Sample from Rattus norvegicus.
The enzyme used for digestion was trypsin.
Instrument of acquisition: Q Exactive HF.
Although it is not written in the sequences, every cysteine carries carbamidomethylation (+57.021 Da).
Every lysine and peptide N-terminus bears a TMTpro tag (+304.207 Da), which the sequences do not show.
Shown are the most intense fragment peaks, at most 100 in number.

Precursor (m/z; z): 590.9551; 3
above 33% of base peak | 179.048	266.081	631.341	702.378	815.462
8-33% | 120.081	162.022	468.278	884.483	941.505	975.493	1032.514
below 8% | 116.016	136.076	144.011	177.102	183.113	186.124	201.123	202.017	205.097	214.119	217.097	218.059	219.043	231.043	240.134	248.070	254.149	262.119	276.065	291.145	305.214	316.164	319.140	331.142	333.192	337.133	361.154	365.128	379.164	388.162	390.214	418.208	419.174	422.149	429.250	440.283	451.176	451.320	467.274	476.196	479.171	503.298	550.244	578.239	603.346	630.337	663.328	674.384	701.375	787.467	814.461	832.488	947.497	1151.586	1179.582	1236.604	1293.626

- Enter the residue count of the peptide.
  It contains 13 residues.

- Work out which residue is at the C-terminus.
  The residue is cysteine (C).

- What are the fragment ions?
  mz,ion
702.378,b3
179.048,y1
815.462,b4
631.341,b2
266.081,y2
120.081,Imm-F
1032.514,b6
468.278,b1
975.493,b5
674.384,a3
136.076,Imm-Y
1293.626,b9
787.467,a4
603.346,a2
248.070,y2-H2O
177.102,int. GF-CO
262.119,int. GFG
440.283,a1
218.059,int. CG
1236.604,b8
205.097,int. GF
214.119,int. GGV
365.128,int. CGF
361.154,y3-H2O
947.497,a5
379.164,y3
319.140,int. GFGG
305.214,cleaved tag
201.123,int. LS
422.149,int. CGFG
183.113,int. LS-H2O
1179.582,b7
1151.586,a7
331.142,int. LCG

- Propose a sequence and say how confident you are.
  YYALCGFGGVLSC
Probability correct: 0.99
Alternatives: none

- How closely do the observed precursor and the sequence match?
  m/z calculated: 590.9553. Resulting error: -0.4 ppm.

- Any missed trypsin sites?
  No.